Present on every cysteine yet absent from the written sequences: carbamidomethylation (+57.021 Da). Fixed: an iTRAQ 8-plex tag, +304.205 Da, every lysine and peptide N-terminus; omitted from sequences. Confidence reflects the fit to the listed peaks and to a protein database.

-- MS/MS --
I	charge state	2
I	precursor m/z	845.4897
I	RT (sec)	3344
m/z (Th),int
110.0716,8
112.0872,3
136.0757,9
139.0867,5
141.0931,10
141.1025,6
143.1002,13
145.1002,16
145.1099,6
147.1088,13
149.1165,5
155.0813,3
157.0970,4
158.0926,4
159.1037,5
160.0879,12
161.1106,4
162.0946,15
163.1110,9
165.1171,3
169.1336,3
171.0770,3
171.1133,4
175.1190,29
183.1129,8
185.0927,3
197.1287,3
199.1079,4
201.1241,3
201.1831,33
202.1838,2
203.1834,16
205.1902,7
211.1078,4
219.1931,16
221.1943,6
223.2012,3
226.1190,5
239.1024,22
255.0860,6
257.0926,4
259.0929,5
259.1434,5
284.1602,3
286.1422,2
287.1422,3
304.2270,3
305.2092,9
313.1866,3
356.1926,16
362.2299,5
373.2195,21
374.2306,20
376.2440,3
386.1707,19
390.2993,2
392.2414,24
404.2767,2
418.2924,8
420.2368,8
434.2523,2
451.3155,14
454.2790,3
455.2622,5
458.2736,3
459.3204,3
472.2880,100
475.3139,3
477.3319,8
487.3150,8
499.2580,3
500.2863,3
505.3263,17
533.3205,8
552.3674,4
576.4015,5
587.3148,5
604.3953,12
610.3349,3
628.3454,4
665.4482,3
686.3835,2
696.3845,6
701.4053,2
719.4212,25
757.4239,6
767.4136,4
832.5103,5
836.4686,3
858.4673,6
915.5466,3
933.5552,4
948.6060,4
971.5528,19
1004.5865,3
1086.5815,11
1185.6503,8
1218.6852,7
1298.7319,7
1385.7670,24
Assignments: 175.1190 = y1 | 373.2195 = y3 | 472.2880 = y4 | 587.3148 = y5 | 686.3835 = y6 | 757.4239 = y7 | 858.4673 = y8 | 971.5528 = y9 | 1086.5815 = y10 | 1185.6503 = y11 | 1298.7319 = y12 | 392.2414 = b1 | 505.3263 = b2 | 604.3953 = b3 | 719.4212 = b4 | 832.5103 = b5 | 933.5552 = b6 | 1004.5865 = b7 | 1218.6852 = b9 | 158.0926 = y1-17 | 259.1434 = y2-17 | 356.1926 = y3-17 | 454.2790 = y4-18 | 455.2622 = y4-17 | 487.3150 = b2-18 | 701.4053 = b4-18 | 915.5466 = b6-18 | 477.3319 = a2 | 576.4015 = a3 | 169.1336 = internal VP-28 | 171.1133 = internal AV | 197.1287 = internal VP | 199.1079 = internal PT | 286.1422 = internal AVD | 112.0872 = R-17 immonium
Suggested sequence: SLVDLTAVDVPTR
Certainty: near certain
Also possible: -
Calculated mass: 1688.9616 Da | Precursor mass error: +1.9 ppm | Matched intensity: 45% | Backbone bonds with an ion: 11 of 12 | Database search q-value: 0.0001 | Taxon: Homo sapiens | Measured neutral mass: 1688.965 Da

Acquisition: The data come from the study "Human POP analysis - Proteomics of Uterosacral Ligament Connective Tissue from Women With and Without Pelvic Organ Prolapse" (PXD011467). The sample was obtained from Homo sapiens. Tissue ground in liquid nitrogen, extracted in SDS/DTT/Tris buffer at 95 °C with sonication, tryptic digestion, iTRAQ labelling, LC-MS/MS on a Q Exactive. Sample details: material: uterosacral ligament connective tissue. Protease used: trypsin. Acquisition was done on Q Exactive.